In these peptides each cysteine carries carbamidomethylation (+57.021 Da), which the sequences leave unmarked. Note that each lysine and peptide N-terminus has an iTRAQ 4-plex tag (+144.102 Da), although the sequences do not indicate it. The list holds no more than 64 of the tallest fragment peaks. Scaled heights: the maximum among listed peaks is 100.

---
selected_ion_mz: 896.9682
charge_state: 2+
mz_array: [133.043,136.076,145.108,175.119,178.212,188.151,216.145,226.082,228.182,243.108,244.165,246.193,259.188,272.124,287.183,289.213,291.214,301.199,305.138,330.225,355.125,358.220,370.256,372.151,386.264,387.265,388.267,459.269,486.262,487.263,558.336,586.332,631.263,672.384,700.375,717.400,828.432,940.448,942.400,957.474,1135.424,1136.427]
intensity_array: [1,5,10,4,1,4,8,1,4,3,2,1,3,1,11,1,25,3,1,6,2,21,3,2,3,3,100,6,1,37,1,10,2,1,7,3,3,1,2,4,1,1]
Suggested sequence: AAAEVNQEYGLDPK
Estimated probability: 99%
Monoisotopic mass: 1791.9247 Da
Precursor error: -1.6 ppm
Backbone bonds with an ion: 10 of 13
From protein: Fumarate hydratase, mitochondrial (Fh, P97807)
Organism: Mus musculus
Order not fixed by the main ion series: Y9-D12
Peak assignments: 388.267 [y2]; 487.263 [b4]; 291.214 [y1]; 358.220 [b3]; 287.183 [b2]; 586.332 [b5]; 145.108 [intact tag]; 216.145 [b1]; 700.375 [b6]; 459.269 [a4]; 330.225 [a3]; 136.076 [immonium Y]; 188.151 [a1]; 957.474 [b8]; 828.432 [b7]; 259.188 [a2]; 370.256 [y2-H2O]; 243.108 [int. NQ]; 372.151 [int. NQE]; 486.262 [y3-NH3]; 940.448 [b8-NH3]; 558.336 [a5]; 272.124 [int. AAE]

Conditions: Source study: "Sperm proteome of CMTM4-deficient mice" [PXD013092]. The specimen is from Mus musculus. Conditions of this sample: material: sperm; itraq mix: Cmtm4 knockout and wild type. The digesting enzyme was trypsin. Instrument = Q Exactive.